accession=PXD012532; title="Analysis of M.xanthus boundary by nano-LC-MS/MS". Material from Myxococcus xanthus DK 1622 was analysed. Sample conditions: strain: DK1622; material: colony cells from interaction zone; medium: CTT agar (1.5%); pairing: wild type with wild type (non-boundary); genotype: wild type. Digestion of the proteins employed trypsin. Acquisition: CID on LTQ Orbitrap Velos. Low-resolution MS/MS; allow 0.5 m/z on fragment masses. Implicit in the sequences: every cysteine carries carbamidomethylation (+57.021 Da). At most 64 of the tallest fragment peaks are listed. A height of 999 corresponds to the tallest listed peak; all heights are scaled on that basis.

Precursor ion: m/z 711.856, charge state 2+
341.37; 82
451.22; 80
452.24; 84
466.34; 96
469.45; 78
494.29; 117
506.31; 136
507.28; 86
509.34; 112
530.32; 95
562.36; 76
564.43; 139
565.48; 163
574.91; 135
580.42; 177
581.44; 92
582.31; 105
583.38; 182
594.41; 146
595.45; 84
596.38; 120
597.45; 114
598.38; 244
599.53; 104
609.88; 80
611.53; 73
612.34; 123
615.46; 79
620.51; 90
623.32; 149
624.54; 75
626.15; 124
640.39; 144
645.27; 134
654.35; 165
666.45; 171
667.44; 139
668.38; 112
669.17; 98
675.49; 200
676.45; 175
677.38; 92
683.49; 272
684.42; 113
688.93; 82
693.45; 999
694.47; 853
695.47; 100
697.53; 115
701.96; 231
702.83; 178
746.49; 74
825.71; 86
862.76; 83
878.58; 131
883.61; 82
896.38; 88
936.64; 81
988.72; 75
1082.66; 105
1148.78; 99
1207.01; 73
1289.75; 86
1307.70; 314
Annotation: 596.38 y5, 896.38 y8 +ADN, 1082.66 y10 +SV, 341.37 b3 +NIL, 598.38 b6 +SVA, 1307.70 b12, 509.34 b5-H2O, 580.42 b6-H2O, 1289.75 b12-H2O, 599.53 b6 isotope
Peptide: NILSVADNTFMTP, probability 98%
Mods: none; Formula: C62H99N15O21S; Theoretical neutral mass: 1421.6861 Da; Share of listed intensity explained: 15%; Cleavages seen: 5 of 12; Taxon: Myxococcus xanthus; Specificity: one end was not made by the enzyme; Stretches of unproven order: N1-L3, S4-V5, D7-N8, T9-T12